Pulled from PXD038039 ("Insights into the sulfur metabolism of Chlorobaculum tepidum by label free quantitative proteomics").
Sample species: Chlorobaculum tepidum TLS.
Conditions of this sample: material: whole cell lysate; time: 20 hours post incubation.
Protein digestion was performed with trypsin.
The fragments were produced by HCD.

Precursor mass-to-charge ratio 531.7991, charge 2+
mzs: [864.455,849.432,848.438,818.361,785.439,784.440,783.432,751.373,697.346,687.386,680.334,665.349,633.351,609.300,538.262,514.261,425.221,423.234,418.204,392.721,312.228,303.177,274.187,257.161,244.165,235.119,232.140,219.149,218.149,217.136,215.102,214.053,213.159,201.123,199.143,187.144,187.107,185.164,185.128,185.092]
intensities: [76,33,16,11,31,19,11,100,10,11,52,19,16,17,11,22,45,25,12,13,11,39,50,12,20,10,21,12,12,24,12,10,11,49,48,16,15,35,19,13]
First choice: VVIAAADTFR
Estimated probability: 99%
Elemental formula: C48H79N13O14
Intensity explained: 34%
Species: Chlorobaculum tepidum
Measured neutral mass: 1061.584 Da
What each peak is:
199.143,b2+
312.228,b3+
423.234,y3+
538.262,y4+
609.300,y5+
680.334,y6+
751.373,y7+
864.455,y8+